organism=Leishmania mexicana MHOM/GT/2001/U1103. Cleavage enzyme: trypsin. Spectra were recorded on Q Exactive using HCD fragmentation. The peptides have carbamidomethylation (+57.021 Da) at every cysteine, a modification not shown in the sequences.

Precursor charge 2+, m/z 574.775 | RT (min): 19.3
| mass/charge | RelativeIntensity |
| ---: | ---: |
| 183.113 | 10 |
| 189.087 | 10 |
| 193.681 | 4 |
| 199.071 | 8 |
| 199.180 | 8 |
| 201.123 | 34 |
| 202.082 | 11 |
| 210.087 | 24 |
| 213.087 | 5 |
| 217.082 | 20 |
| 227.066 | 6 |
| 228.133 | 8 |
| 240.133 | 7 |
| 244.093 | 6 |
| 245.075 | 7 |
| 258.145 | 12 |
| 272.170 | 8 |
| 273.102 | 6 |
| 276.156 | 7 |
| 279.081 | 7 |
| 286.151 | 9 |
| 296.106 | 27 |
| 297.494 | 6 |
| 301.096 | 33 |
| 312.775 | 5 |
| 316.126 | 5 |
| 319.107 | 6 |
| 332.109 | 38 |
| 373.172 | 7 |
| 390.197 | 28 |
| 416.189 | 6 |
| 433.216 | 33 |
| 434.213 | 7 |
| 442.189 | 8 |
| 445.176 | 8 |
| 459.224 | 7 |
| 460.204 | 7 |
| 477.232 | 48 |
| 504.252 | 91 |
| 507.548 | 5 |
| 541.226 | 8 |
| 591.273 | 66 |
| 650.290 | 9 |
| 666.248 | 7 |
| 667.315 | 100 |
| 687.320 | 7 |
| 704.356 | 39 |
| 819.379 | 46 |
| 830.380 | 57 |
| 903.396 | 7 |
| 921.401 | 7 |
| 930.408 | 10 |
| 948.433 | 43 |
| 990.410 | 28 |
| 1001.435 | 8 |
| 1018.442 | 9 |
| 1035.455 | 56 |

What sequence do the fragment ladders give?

Precursor record: m/z 574.775 | charge 2+ | neutral mass 1147.535 Da.

y ions read from the C-terminal end; the starting point is water plus a proton (19.018):
y2 276.156: +257.138 = tentatively E + K, or R + T, order unknown
y3 390.197: +114.041 = N
y4 477.232: +87.035 = S
y5 591.273: +114.041 = N
y6 704.356: +113.083 = L/I
y7 819.379: +115.023 = D
y8 948.433: +129.054 = E
y9 1035.455: +87.022 = S
From the last y ion to the intact peptide (MH+): 113.09 = L/I

Reading, N- to C-terminus: LSEDLNSN<257.138> (unresolved stretches are given as masses). L = Leu or Ile.

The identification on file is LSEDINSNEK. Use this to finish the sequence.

257.138: EK, 257.138 by calculation
Its calculated mass is 1147.536 Da, and the precursor gives 1147.535.

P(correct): 0.99
Peak identities: 591.273: y5, 1035.455: y9, 477.232: y4, 819.379: y7, 948.433: y8, 704.356: y6, 332.109: internal-SED, 201.123: b2, 390.197: y3, 258.145: y2-H2O, 930.408: y8-H2O, 183.113: b2-H2O, 1018.442: y9-NH3, 687.320: y6-NH3, 373.172: y3-NH3, 460.204: y4-NH3, 459.224: y4-H2O, 276.156: y2, 316.126: internal-NSN